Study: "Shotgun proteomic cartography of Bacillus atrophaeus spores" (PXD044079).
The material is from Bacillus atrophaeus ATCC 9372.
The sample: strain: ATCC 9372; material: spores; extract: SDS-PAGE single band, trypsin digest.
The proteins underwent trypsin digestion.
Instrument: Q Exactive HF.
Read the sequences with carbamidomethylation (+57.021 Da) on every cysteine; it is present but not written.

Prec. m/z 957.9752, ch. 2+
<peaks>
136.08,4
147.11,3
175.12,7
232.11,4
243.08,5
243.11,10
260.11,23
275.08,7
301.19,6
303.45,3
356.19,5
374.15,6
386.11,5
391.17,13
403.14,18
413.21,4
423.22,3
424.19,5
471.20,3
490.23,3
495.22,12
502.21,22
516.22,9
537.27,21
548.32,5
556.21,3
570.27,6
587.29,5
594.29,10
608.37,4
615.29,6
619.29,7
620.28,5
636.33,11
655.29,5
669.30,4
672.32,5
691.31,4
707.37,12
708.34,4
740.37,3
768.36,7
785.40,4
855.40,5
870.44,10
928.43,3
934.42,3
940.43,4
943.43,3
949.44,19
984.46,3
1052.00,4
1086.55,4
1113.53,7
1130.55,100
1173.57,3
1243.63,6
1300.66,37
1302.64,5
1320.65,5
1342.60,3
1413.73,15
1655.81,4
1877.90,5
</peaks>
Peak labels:
mz,ion
147.11,y1
423.22,y3
537.27,y4
636.33,y5
707.37,y6
870.44,y7
1130.55,y9
1243.63,y10
1300.66,y11
1413.73,y12
1655.81,y14
260.11,b2
374.15,b3
502.21,b4
615.29,b5
672.32,b6
785.40,b7
1113.53,y9-NH3
655.29,b6-NH3
768.36,b7-NH3
232.11,a2
587.29,a5
243.11,NQ internal
275.08,CN internal
356.19,NQI internal
403.14,CNQ internal
424.19,PYY internal
490.23,VNFE internal
495.22,PYYA internal
516.22,CNQI internal
594.29,PYYAV internal
708.34,PYYAVN internal
136.08,Y immonium
Top hit: VCNQIGIPYYAVNFEK (very high, 99%)
Mods: only the fixed ones; Formula: C88H131N21O25S; Intensity explained: 72%; Bonds covered: 12 of 15; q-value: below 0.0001; From protein: tRNA-specific 2-thiouridylase MnmA (mnmA, A0ABM5LZ82); Taxon: Bacillus atrophaeus; Observed mass: 1913.936 Da; Order not shown by the fragments: V1-C2, P8-Y9, F14-E15